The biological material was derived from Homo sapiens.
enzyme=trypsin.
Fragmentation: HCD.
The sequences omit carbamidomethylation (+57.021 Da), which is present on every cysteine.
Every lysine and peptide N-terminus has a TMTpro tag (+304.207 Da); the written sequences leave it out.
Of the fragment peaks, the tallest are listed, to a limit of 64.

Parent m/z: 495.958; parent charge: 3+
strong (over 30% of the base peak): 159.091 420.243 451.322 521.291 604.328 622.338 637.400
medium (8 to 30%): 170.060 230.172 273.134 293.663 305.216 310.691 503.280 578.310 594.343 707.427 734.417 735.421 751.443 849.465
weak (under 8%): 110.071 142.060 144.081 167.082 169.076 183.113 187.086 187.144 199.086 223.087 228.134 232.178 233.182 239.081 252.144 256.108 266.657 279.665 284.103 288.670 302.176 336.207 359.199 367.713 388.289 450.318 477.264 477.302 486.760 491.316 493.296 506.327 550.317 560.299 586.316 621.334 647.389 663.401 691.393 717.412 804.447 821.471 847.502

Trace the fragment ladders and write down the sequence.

Taking the precursor at m/z 495.958 with its charge of 3+, we get a neutral mass of 1484.852 Da.

y ions, from the C-terminus, starting at water plus a proton (19.018):
y1 451.322: +432.304 = K(+304.21)
y2 637.400: +186.078 = W
y3 751.443: +114.043 = N
Remaining mass between the last y ion and MH+: 734.42 = residues not identified by this step

b ladder from the N-terminus, baseline proton = 1.007:
b1 420.243: +419.236 = D with the terminal +304.21
b2 521.291: +101.048 = T
b3 622.338: +101.047 = T
b4 735.421: +113.083 = L/I
b5 849.465: +114.044 = N
From the final b ion to the full peptide (MH+, water subtracted): 618.38 = a gap that fits K(+304.21) + W (order open)

Matched to DTTLNWK, 1484.848 Da calc. Telling L from I takes more than these masses.

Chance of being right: 99%
Peaks accounted for:
451.322	y1+
622.338	b3+
159.091	Imm-W
604.328	b3-H2O+
521.291	b2+
637.400	y2+
420.243	b1+
735.421	b4+
734.417	y3-NH3+
849.465	b5+
594.343	a3+
310.691	y2-NH3++
503.280	b2-H2O+
751.443	y3+
305.216	intact tag
707.427	a4+
493.296	a2+
717.412	b4-H2O+
228.134	int. LN
821.471	a5+
847.502	y4-NH3+
367.713	y3-NH3++